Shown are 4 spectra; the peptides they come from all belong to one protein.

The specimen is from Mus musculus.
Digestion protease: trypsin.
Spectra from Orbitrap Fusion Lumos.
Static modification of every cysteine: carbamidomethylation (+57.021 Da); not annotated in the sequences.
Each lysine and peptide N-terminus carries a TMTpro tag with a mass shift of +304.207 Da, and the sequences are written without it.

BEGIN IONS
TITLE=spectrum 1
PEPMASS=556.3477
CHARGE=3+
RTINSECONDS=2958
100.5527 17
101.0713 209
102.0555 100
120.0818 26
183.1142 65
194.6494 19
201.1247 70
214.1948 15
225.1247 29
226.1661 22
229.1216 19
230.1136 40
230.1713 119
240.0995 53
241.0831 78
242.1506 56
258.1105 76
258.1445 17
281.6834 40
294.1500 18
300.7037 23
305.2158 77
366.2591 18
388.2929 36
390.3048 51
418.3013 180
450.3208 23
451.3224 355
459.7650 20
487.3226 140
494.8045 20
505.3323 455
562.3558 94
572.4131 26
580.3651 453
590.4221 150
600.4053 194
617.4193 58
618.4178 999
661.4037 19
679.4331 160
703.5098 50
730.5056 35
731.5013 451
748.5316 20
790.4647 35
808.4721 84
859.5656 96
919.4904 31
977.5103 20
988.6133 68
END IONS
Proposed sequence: LSLLQEVEK (0.99)
Marked peaks: 101.0713 imm. Q, 102.0555 imm. E, 183.1142 int. SL-H2O, 201.1247 int. SL, 226.1661 y1++, 229.1216 int. EV, 230.1136 int. QE-CO, 240.0995 int. QE-H2O, 242.1506 int. LQ, 258.1105 int. QE, 281.6834 y2-H2O++, 305.2158 cleaved tag, 390.3048 a1, 418.3013 b1, 451.3224 y1, 459.7650 y5-H2O++, 487.3226 b2-H2O, 505.3323 b2, 562.3558 y2-H2O, 580.3651 y2, 590.4221 a3, 600.4053 b3-H2O, 618.4178 b3, 679.4331 y3, 703.5098 a4, 731.5013 b4, 790.4647 y4-H2O, 808.4721 y4, 859.5656 b5, 988.6133 b6

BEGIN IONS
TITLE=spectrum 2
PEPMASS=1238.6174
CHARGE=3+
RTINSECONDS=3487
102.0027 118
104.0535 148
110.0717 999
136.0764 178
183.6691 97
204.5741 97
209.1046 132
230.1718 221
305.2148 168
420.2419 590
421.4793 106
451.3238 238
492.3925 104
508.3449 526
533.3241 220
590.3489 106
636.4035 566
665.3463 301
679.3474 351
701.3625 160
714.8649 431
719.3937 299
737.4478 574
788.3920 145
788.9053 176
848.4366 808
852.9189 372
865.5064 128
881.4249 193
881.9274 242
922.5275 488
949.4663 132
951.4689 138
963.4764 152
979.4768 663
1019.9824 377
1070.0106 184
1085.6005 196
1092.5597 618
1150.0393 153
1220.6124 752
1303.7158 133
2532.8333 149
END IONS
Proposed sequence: DIGEEMLQHAFEGYNVCIFAYGQTGAGK (0.99)
Marked peaks: 104.0535 imm. M, 110.0717 imm. H, 136.0764 imm. Y, 209.1046 int. HA, 305.2148 cleaved tag, 420.2419 b1, 451.3238 y1, 508.3449 y2, 533.3241 b2, 590.3489 b3, 636.4035 y4, 679.3474 b9++, 714.8649 b10++, 719.3937 b4, 737.4478 y5, 788.3920 b11++, 788.9053 y12++, 848.4366 b5, 852.9189 b12++, 865.5064 y6, 881.4249 b13++, 881.9274 b13++ isotope, 922.5275 y7, 979.4768 b6, 1019.9824 b15++, 1070.0106 y17++, 1085.6005 y8, 1092.5597 b7, 1220.6124 b8, 1303.7158 y10

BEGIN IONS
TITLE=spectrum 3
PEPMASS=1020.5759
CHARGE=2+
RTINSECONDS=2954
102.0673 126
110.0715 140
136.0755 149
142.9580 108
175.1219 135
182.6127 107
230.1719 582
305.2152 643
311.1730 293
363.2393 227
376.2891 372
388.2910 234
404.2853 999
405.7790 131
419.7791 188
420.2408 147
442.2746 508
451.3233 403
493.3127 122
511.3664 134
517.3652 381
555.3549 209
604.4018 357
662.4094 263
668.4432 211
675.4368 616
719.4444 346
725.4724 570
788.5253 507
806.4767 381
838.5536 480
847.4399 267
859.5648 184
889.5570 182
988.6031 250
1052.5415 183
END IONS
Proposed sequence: VISALAEMDSGPNK (0.99)
Marked peaks: 305.2152 cleaved tag, 376.2891 a1, 404.2853 b1, 451.3233 y1, 517.3652 b2, 604.4018 b3, 662.4094 y3, 675.4368 b4, 719.4444 y4, 788.5253 b5, 806.4767 y5, 859.5648 b6, 988.6031 b7, 1052.5415 y7

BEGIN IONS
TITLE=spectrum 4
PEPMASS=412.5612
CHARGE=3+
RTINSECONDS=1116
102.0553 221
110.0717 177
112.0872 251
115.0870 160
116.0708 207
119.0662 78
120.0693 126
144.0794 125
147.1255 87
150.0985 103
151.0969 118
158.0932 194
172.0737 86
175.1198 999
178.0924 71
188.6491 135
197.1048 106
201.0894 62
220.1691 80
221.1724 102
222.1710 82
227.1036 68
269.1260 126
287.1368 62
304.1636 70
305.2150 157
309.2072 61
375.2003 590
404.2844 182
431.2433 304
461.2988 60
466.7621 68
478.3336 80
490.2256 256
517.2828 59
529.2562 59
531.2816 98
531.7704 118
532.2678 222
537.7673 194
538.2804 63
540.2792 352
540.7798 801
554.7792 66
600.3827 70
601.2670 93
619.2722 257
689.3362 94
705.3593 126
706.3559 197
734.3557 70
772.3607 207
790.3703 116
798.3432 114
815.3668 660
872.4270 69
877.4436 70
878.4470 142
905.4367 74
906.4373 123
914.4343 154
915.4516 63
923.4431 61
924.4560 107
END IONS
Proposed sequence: VGREDAER (0.99)
Marked peaks: 102.0553 imm. E, 112.0872 imm. R-NH3, 158.0932 y1-NH3, 175.1198 y1, 287.1368 y2-NH3, 304.1636 y2, 305.2150 cleaved tag, 309.2072 b3++, 375.2003 y3, 404.2844 b1, 431.2433 b5++, 466.7621 b6++, 490.2256 y4, 531.2816 b7++, 600.3827 b3-NH3, 601.2670 y5-H2O, 619.2722 y5, 815.3668 y7-NH3

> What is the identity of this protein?
Kinesin-like protein KIF1A (Kif1a, P33173).